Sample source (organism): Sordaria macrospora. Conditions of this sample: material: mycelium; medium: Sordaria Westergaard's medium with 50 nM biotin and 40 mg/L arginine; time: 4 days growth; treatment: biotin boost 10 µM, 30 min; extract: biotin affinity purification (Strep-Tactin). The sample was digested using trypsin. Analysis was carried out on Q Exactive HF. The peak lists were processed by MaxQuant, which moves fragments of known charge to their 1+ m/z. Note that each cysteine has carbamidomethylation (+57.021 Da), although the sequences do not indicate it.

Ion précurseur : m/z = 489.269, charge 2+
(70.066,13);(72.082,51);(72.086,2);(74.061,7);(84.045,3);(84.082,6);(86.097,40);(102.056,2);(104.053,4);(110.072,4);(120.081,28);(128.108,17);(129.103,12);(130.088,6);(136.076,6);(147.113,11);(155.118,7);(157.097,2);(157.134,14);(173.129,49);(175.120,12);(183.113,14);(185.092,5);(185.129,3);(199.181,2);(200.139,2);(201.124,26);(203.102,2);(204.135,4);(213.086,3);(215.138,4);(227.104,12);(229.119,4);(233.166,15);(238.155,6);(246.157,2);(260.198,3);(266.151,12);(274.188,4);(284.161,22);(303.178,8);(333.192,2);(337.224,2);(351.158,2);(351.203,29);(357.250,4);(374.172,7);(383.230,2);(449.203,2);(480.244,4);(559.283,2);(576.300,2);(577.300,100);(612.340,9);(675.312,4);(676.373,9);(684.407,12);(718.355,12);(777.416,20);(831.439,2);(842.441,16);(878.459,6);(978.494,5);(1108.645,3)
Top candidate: VTTVPEFGK [99%]
Modifications: none | Formula: C45H72N10O14 | Monoisotopic mass: 976.5229 Da | Matched intensity: 64% | Source protein: NADP-dependent oxidoreductase domain-containing protein (SMACR_09251, A0A8S8ZJJ8) | Location: 68-76 | Species: Sordaria macrospora | Stretches of unproven order: none
Fragment annotation: 70.07 -> P immonium | 72.08 -> V immonium | 74.06 -> T immonium | 84.05 -> E-H2O immonium | 84.08 -> K-NH3 immonium | 102.06 -> E immonium | 120.08 -> F immonium | 129.10 -> y1-H2O | 130.09 -> y1-NH3 | 147.11 -> y1 | 173.13 -> a2 | 183.11 -> b2-H2O | 185.09 -> internal TT-H2O | 201.12 -> b2 | 203.10 -> internal TT | 204.14 -> y2 | 227.10 -> internal PE | 284.16 -> b3-H2O | 333.19 -> y3-H2O | 351.20 -> y3 | 374.17 -> internal PEF | 383.23 -> b4-H2O | 480.24 -> y4 | 559.28 -> y5-H2O | 577.30 -> y5 | 676.37 -> y6 | 777.42 -> y7 | 878.46 -> y8